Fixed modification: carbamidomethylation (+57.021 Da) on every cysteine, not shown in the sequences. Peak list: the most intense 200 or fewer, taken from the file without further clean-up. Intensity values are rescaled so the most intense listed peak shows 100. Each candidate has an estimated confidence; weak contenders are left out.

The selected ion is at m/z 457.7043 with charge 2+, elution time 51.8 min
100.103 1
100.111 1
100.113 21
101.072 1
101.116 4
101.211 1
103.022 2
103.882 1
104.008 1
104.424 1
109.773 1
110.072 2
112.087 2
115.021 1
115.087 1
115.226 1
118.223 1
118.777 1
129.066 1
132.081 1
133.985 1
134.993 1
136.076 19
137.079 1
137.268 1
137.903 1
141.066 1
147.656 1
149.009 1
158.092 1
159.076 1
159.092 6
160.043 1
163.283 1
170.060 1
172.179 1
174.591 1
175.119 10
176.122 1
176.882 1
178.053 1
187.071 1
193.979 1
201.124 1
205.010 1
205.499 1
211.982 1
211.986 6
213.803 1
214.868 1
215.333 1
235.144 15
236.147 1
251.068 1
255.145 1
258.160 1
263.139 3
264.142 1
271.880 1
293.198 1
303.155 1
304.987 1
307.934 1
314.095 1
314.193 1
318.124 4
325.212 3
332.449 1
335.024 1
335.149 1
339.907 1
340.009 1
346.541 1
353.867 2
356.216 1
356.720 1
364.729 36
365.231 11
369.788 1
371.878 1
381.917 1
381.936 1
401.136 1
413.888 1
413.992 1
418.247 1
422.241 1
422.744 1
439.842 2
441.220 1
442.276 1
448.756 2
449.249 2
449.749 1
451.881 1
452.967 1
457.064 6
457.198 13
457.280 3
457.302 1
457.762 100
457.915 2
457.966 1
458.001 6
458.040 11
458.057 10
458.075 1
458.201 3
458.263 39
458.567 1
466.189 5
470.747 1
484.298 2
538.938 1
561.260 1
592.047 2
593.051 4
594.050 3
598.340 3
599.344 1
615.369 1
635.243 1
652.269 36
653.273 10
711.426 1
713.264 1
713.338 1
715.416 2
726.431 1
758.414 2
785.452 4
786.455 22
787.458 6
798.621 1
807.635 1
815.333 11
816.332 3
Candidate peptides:
#1 VYWMCR (98%)
Calculated monoisotopic mass: 913.3939 Da; Explained intensity: 25%; Bond coverage: 5 of 5; Protein: FLYWCH-type zinc finger-containing protein 1 (FLYWCH1, Q4VC44); Position in protein: 627-632; Species: Homo sapiens; Precursor neutral mass: 913.394 Da; Residues the ladder does not order: none
Fragment assignments: Imm-R-NH3 at 112.087, Imm-Y at 136.076, Imm-Y isotope at 137.079, y_1-NH3 at 158.092, Imm-W at 159.092, y_1 at 175.119, y_1 isotope at 176.122, a_2 at 235.144, a_2 isotope at 236.147, b_2 at 263.139, b_2 isotope at 264.142, y_2-NH3 at 318.124, y_2 at 335.149, y_3 at 466.189, y_4-NH3 at 635.243, y_4 at 652.269, y_4 isotope at 653.273, y_5 at 815.333, y_5 isotope at 816.332

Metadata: Sample from Homo sapiens. Sample details: strain: U2OS; material: cells; method: Q Exactive HF. The peptides come from proteins digested with trypsin. For these spectra the fragmentation method was HCD.